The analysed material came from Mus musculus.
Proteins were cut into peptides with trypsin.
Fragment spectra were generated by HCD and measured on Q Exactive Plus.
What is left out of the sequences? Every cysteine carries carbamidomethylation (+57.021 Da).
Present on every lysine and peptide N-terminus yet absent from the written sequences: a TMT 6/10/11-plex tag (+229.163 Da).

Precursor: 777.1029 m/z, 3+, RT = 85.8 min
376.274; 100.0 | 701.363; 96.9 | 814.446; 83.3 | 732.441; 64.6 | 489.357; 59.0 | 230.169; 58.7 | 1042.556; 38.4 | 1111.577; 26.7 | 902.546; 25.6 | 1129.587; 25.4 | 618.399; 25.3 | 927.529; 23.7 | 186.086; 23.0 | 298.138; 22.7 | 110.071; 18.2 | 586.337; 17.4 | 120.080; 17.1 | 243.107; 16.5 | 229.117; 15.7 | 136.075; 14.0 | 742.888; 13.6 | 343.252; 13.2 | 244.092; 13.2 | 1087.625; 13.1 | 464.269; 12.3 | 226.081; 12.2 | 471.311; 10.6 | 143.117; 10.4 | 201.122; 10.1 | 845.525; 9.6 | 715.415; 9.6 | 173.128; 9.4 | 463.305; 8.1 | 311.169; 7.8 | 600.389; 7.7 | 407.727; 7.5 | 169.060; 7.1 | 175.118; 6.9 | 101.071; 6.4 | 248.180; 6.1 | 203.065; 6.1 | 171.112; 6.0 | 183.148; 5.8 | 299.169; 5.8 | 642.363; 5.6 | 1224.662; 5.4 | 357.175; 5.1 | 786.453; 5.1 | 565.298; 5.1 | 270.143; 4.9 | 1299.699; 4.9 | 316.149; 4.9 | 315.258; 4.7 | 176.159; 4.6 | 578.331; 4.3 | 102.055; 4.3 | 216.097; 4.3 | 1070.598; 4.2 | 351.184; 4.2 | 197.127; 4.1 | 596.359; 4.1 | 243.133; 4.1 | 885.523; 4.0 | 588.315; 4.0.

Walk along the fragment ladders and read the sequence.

Precursor m/z 777.1029 at 3+ works out to 2328.287 Da neutral mass.

y series, read from the C-terminus, beginning at water plus a proton (19.018):
y1 376.274: +357.256 = K(+229.16)
y2 489.357: +113.083 = L/I
y3 618.399: +129.042 = E
y4 732.441: +114.042 = N
y5 845.525: +113.084 = L/I
y6 902.546: +57.021 = G
y8 1087.625: +185.079 = maybe A + N, or G + Q; order not shown
Delta (MH+ - last y): 1241.67 = residues left unassigned

Stepping through the b ions from the N-terminus, beginning from a proton (1.007):
b1 343.252: +342.245 = L/I with the terminal +229.16
b2 471.311: +128.059 = Q
b3 586.337: +115.026 = D
b4 701.363: +115.026 = D
b5 814.446: +113.083 = L/I
b6 927.529: +113.083 = L/I
b7 1042.556: +115.027 = D
b8 1129.587: +87.031 = S
b10 1299.699: +170.112 = maybe A + V, or G + L/I; order not shown

Given the precursor mass, the b ion at 1129.587 and the y ion at 1087.625 break bonds that are 113.09 apart: L/I
Given the precursor mass, the b ion at 1299.699 and the y ion at 1087.625 break bonds that are 57.02 apart: G
Given the precursor mass, the b ion at 1299.699 and the y ion at 902.546 break bonds that are 128.06 apart: Q

The match is the peptide LQDDILDSLGQGINELK. Its calculated mass is 2328.294 Da. The steps do not tell L from I, so the letters chosen there are not shown by the ladders.

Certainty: very high
Identified fragments:
| m/z | ion |
|---|---|
| 376.274 | y1 +K |
| 489.357 | y2 +L |
| 618.399 | y3 +E |
| 732.441 | y4 +N |
| 845.525 | y5 +I |
| 902.546 | y6 +G |
| 1087.625 | y8 +GQ |
| 343.252 | b1 +L |
| 471.311 | b2 +Q |
| 586.337 | b3 +D |
| 701.363 | b4 +D |
| 814.446 | b5 +I |
| 927.529 | b6 +L |
| 1042.556 | b7 +D |
| 1129.587 | b8 +S |
| 1299.699 | b10 +LG |
| 600.389 | y3-H2O |
| 715.415 | y4-NH3 |
| 885.523 | y6-NH3 |
| 1070.598 | y8-NH3 |
| 1111.577 | b8-H2O |
| 1224.662 | b9-H2O |
| 315.258 | a1 |
| 786.453 | a5 |
| 143.117 | LG-CO internal |
| 171.112 | LG internal |
| 173.128 | SL-CO internal |
| 186.086 | GQ internal |
| 201.122 | SL internal |
| 203.065 | DS internal |
| 216.097 | QD-CO internal |
| 229.117 | DI internal |
| 243.107 | GQG internal |
| 243.133 | EL internal |
| 244.092 | QD internal |
| 298.138 | LDS-H2O internal |
| 299.169 | LGQ internal |
| 316.149 | LDS internal |
| 357.175 | INE internal |
| 101.071 | immonium Q |
| 102.055 | immonium E |
| 230.169 | whole tag |